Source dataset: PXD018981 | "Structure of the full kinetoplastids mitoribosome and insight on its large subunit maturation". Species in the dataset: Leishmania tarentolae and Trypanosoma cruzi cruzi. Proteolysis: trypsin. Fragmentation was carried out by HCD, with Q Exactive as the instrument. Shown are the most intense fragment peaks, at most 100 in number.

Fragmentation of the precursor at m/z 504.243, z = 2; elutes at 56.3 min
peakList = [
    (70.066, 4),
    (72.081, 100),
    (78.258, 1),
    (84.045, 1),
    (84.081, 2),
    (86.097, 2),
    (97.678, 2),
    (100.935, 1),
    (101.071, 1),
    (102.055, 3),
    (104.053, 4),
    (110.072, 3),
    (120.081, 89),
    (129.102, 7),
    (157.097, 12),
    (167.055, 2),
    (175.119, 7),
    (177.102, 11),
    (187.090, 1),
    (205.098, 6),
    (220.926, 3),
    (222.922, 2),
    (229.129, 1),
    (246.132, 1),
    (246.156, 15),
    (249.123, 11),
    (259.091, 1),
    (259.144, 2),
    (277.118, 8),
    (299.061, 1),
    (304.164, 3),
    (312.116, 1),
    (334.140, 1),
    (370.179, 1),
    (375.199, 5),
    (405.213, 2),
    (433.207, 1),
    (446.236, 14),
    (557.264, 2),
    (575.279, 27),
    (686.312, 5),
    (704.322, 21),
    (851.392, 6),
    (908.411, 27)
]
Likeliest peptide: VGFEEAEAR [0.99]
Modifications: none | Formula: C43H66N12O16 | Source protein: Mitochondrial RNA binding complex 1 subunit (LtaPh_3327400, A0A640KWS6) | Species: Leishmania tarentolae | Precursor neutral mass: 1006.471 Da
Peak assignments: [(175.119, "y_1"), (246.156, "y_2"), (375.199, "y_3"), (446.236, "y_4"), (575.279, "y_5"), (704.322, "y_6"), (851.392, "y_7"), (908.411, "y_8"), (157.097, "b_2"), (304.164, "b_3"), (433.207, "b_4"), (229.129, "y_2-NH3"), (557.264, "y_5-H2O"), (686.312, "y_6-H2O"), (129.102, "a_2"), (405.213, "a_4"), (177.102, "internal-GF-CO"), (205.098, "internal-GF"), (249.123, "internal-FE-CO"), (259.091, "internal-EE"), (277.118, "internal-FE"), (334.140, "internal-GFE"), (72.081, "V immonium"), (84.045, "E-H2O immonium"), (102.055, "E immonium"), (120.081, "F immonium")]